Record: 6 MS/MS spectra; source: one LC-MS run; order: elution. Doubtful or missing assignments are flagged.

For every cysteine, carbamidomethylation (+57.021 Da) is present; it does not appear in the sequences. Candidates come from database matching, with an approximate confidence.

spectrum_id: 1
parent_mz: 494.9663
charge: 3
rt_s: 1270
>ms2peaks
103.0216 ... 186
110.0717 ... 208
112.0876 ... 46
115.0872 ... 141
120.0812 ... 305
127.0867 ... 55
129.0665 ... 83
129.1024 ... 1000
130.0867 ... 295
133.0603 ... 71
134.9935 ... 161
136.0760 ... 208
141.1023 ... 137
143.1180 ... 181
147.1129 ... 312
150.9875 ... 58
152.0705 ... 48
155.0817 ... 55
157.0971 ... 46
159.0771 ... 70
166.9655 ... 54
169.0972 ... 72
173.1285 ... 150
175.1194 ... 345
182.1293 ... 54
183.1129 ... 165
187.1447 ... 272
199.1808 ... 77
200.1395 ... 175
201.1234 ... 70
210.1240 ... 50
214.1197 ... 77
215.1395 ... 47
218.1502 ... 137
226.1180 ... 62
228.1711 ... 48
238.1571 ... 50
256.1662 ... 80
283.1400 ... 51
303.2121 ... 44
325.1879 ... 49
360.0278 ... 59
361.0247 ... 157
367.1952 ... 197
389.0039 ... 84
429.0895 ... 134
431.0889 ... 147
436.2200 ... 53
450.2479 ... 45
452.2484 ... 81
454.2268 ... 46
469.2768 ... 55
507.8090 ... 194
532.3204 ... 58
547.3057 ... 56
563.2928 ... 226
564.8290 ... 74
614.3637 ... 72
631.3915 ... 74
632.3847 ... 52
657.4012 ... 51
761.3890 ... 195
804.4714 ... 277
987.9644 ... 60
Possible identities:
- [+27.9949]-KVVNPLFEKRPK	0.65
- K[+27.9949]VVNPLFEKRPK	0.20
Organism: Mus musculus
Ion assignments (first sequence):
mz,ion
112.0876,R-NH3 immonium
120.0812,F immonium
129.1024,a1
130.0867,y1-NH3
147.1129,y1
157.0971,b1
228.1711,a2
238.1571,b2-H2O
256.1662,b2
325.1879,NPL internal
452.2484,b4-NH3
469.2768,b4
507.8090,y8++
564.8290,y9++
614.3637,y10++
657.4012,y5
804.4714,y6

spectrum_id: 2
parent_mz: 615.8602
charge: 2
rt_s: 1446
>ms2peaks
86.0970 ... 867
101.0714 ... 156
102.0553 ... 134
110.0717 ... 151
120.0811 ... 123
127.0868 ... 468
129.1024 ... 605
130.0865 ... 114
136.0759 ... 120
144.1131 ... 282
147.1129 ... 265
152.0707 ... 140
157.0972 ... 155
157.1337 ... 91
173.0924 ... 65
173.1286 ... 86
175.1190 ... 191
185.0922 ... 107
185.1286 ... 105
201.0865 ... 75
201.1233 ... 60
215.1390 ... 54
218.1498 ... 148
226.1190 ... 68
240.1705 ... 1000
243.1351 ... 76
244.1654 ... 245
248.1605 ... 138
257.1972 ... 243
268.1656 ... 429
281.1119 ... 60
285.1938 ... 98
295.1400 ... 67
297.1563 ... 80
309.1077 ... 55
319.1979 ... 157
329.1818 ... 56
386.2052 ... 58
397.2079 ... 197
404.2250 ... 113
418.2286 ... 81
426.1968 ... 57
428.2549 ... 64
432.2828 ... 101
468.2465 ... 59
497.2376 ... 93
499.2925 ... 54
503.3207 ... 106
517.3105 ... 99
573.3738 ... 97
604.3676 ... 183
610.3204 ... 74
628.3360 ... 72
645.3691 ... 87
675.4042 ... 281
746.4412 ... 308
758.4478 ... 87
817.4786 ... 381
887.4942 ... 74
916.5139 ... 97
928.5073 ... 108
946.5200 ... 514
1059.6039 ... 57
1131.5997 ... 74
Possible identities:
- [+43.0058]-KLEAAATALATK	0.45
- K[+43.0058]LEAAATALATK	0.40
Organism: Mus musculus
Ion assignments (first sequence):
mz,ion
86.0970,L/I immonium
102.0553,E immonium
129.1024,y1-H2O
130.0865,y1-NH3
144.1131,a1
147.1129,y1
157.1337,AL-CO internal
173.0924,AT internal
185.1286,AL internal
201.0865,EA internal
215.1390,LE-CO internal
243.1351,LE internal
248.1605,y2
257.1972,a2
268.1656,b2-NH3
285.1938,b2
319.1979,y3
397.2079,b3-NH3
432.2828,y4
468.2465,b4-NH3
503.3207,y5
604.3676,y6
610.3204,b6-NH3
675.4042,y7
746.4412,y8
817.4786,y9
928.5073,y10-H2O
946.5200,y10
1059.6039,y11

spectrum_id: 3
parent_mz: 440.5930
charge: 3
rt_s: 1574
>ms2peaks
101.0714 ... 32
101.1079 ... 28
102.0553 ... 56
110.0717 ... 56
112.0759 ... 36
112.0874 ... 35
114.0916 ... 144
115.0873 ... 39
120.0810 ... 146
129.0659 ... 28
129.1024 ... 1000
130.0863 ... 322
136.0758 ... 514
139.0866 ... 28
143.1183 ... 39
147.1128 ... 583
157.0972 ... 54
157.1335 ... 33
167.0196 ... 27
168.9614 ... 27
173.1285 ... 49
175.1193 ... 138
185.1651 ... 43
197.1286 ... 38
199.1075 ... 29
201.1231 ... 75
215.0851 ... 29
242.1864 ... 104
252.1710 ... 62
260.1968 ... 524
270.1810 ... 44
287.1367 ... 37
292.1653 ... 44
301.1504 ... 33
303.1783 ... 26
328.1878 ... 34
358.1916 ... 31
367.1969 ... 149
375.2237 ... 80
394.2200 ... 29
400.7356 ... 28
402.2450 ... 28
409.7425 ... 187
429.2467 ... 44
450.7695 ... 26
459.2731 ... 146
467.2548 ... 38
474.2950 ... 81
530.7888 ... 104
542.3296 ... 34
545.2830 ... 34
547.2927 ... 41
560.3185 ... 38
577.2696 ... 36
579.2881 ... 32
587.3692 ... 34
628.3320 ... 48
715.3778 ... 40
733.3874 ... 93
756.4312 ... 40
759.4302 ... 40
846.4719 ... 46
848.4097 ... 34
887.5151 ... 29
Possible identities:
- [+27.9949]-IYKKGDIVDIK	0.85
PTMs: formylation on the N-terminus | Organism: Mus musculus
Ion assignments:
mz,ion
101.1079,K immonium
114.0916,a1
129.1024,y1-H2O
130.0863,y1-NH3
136.0758,Y immonium
147.1128,y1
242.1864,y2-H2O
260.1968,y2
287.1367,b2-H2O
292.1653,YK internal
301.1504,KGD internal
328.1878,DIV internal
367.1969,b6++
375.2237,y3
429.2467,KKGD internal
474.2950,y4
530.7888,b9++
587.3692,y5
715.3778,b6-H2O
733.3874,b6
759.4302,y7
846.4719,b7
887.5151,y8

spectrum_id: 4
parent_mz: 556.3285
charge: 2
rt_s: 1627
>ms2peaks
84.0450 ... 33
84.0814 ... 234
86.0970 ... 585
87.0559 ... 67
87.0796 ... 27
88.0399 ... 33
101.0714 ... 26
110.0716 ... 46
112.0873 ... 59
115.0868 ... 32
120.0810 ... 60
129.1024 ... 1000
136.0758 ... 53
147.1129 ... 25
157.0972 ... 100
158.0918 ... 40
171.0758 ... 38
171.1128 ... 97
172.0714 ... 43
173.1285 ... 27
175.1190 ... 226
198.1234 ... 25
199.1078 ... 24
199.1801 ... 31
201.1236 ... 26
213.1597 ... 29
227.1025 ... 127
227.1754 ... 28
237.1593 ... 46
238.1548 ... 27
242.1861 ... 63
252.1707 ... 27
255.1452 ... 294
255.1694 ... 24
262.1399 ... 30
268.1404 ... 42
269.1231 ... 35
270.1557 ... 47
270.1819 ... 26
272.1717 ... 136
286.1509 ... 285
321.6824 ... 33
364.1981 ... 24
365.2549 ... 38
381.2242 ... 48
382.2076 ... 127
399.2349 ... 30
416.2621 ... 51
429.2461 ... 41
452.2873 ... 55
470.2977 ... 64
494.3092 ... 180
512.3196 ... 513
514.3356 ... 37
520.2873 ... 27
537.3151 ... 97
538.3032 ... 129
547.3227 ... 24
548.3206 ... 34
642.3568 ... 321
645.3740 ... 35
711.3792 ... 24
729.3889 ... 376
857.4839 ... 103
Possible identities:
- [+27.9949]-ILKSPEIQR	0.90
PTMs: formylation on the N-terminus | Organism: Mus musculus
Ion assignments:
mz,ion
84.0450,E-H2O immonium
84.0814,K-NH3 immonium
86.0970,L/I immonium
101.0714,Q immonium
112.0873,R-NH3 immonium
158.0918,y1-NH3
175.1190,y1
227.1754,a2
237.1593,b2-H2O
255.1694,b2
286.1509,y2-NH3
321.6824,y5++
365.2549,b3-H2O
399.2349,y3-NH3
416.2621,y3
429.2461,y7++
452.2873,b4-H2O
470.2977,b4
547.3227,parent-H2O++
642.3568,y5
711.3792,y6-H2O
729.3889,y6
857.4839,y7

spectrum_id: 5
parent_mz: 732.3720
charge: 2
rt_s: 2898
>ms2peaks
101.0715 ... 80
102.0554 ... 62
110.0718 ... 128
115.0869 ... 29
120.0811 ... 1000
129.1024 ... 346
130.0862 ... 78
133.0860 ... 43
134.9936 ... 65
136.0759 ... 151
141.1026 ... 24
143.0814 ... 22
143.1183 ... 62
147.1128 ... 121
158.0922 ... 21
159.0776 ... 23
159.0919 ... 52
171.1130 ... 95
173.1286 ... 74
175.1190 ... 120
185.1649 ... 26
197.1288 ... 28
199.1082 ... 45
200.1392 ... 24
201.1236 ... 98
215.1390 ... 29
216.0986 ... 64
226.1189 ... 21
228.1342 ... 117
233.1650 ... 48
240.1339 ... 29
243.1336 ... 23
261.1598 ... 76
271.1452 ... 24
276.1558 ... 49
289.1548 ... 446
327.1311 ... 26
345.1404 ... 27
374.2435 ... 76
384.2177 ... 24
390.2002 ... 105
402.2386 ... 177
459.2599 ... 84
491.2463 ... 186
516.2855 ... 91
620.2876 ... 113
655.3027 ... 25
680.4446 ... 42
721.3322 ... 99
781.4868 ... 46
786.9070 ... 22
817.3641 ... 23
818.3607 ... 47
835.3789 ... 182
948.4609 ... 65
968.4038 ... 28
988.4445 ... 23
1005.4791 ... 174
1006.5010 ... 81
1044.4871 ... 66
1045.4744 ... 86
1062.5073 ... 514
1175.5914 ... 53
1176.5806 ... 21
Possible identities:
- [+27.9949]-LFIGGLNTETNEK	0.85
PTMs: formylation on the N-terminus
Ion assignments:
mz,ion
102.0554,E immonium
120.0811,F immonium
129.1024,y1-H2O
130.0862,y1-NH3
143.1183,IG-CO internal
147.1128,y1
171.1130,IG internal
200.1392,LN-CO internal
216.0986,NT internal
228.1342,LN internal
261.1598,a2
271.1452,b2-H2O
276.1558,y2
289.1548,b2
327.1311,NTE-H2O internal
345.1404,NTE internal
374.2435,a3
390.2002,y3
402.2386,b3
459.2599,b4
491.2463,y4
516.2855,b5
620.2876,y5
721.3322,y6
817.3641,y7-H2O
818.3607,y7-NH3
835.3789,y7
948.4609,y8
1005.4791,y9
1044.4871,y10-H2O
1045.4744,y10-NH3
1062.5073,y10
1175.5914,y11

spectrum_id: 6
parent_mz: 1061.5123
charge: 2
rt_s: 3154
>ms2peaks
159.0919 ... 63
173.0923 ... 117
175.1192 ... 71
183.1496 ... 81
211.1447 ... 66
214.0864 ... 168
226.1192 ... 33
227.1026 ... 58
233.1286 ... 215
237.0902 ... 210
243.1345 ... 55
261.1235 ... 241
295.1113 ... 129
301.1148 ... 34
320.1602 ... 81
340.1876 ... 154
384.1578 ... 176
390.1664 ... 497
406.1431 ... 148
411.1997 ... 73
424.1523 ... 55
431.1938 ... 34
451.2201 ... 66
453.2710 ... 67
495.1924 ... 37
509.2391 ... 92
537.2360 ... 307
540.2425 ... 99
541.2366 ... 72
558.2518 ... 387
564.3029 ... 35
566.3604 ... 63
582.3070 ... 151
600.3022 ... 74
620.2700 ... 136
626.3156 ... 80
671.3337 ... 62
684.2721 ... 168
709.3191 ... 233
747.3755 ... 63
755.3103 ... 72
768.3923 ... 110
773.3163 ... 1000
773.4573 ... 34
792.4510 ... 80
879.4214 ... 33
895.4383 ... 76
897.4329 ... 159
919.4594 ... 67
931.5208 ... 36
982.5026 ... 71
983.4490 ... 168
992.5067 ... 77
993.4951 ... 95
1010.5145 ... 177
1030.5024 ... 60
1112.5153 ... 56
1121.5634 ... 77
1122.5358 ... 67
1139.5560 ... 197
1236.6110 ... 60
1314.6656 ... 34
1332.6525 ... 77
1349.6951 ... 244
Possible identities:
- [+27.9949]-TNGKEPELLEPIPYEFM[+15.9949]A	0.55
- TNGK[+27.9949]EPELLEPIPYEFM[+15.9949]A	0.20
- T[+27.9949]NGKEPELLEPIPYEFM[+15.9949]A	0.05
Ion assignments (first sequence):
mz,ion
173.0923,y2-CH4SO
183.1496,PI-CO internal
211.1447,PI internal
227.1026,EP internal
233.1286,PY-CO internal
237.0902,y2
243.1345,EL internal
261.1235,PY internal
295.1113,FM[+15.9949] internal
301.1148,b3
320.1602,y3-CH4SO
340.1876,PEL internal
384.1578,y3
390.1664,PYE internal
406.1431,EFM[+15.9949]-H2O internal
411.1997,b4-H2O
424.1523,EFM[+15.9949] internal
453.2710,PELL internal
495.1924,y4-H2O
537.2360,PYEF internal
540.2425,b5-H2O
558.2518,b5
600.3022,PIPYE internal
684.2721,PYEFM[+15.9949] internal
709.3191,y6-CH4SO
747.3755,PIPYEF internal
755.3103,y6-H2O
773.3163,y6
879.4214,b8-H2O
897.4329,b8
919.4594,y8-CH4SO
983.4490,y8
992.5067,b9-H2O
993.4951,b9-NH3
1010.5145,b9
1122.5358,b10-NH3
1139.5560,b10
1236.6110,b11
1349.6951,b12

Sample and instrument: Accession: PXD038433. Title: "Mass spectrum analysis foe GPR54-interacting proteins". Biological source: Mus musculus. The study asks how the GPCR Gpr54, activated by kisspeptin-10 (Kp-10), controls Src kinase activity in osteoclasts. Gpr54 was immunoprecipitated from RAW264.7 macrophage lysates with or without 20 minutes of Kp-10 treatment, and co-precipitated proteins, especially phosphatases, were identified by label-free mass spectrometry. Anti-Gpr54 co-IP from RAW264.7 whole-cell lysates; on-bead urea/DTT/iodoacetamide, trypsin digestion; nanoLC C18 (15 cm MagicC18) 100 min acetonitrile gradient; Q Exactive data-dependent top-10 MS/MS; Proteome Discoverer label-free search. Sample conditions: strain: RAW264.7; material: macrophage cell line whole-cell lysate; time: 20 minutes; extract: anti-Gpr54 immunoprecipitation, on-bead tryptic digest. Protein cleavage by trypsin. These are HCD spectra acquired on Q Exactive.